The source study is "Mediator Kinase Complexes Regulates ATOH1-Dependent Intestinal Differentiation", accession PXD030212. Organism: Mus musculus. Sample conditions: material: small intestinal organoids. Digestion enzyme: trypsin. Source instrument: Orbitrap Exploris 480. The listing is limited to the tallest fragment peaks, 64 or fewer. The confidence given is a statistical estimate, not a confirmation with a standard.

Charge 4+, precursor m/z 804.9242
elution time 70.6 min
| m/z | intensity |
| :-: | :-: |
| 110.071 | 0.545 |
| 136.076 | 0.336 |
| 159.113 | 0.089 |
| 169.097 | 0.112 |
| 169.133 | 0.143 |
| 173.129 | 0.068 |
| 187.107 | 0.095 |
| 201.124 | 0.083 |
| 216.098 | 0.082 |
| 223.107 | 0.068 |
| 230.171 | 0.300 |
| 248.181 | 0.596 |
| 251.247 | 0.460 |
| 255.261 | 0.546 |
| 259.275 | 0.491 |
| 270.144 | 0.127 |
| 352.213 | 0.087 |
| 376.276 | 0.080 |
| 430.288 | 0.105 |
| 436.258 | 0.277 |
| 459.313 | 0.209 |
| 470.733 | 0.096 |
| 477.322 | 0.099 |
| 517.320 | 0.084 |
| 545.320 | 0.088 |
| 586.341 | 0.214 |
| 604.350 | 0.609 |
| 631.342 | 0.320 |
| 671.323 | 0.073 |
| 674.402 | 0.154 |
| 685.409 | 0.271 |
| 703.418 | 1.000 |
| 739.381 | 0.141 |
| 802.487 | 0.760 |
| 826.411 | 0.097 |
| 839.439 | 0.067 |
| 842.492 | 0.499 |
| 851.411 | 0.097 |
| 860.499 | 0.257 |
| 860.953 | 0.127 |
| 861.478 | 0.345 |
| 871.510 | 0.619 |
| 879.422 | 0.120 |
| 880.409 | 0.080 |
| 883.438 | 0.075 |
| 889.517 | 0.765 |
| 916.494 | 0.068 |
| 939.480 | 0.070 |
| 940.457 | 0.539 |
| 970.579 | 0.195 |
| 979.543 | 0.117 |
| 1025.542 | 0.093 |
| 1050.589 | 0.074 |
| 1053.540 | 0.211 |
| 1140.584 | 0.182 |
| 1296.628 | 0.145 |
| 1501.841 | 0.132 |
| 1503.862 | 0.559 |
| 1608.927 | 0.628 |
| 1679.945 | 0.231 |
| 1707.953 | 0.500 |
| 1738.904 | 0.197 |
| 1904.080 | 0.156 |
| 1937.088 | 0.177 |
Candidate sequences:
1. (+229.16)-SLSSVVSVTSSSQPVTC(+57.02)NVAHPATNTK(+229.16)	0.90
Theoretical neutral mass: 3215.6862 Da
Error: -5.7 ppm
Matched intensity: 49%
Cleavages seen: 10 of 26
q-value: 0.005
Measured neutral mass: 3215.668 Da
Residues the ladder does not order: S1-L2, V8-Q13, P14-H21, P22-N25
Interpreted peaks: 110.071: immonium H; 159.113: internal SV-CO; 169.097: internal PA; 173.129: internal LS-CO; 187.107: internal SV; 201.124: internal LS; 216.098: internal SQ; 230.171: tag ion; 270.144: internal PAT; 376.276: y1; 430.288: b2; 459.313: y2-H2O; 477.322: y2; 517.320: b3; 586.341: b4-H2O; 604.350: b4; 674.402: y4-H2O; 685.409: b5-H2O; 703.418: b5; 802.487: b6; 842.492: y6-H2O; 860.499: y6; 860.953: y14-H2O(2+); 871.510: b7-H2O; 889.517: b7; 970.579: b8-H2O; 979.543: y7-H2O; 1050.589: y8-H2O; 1738.904: y14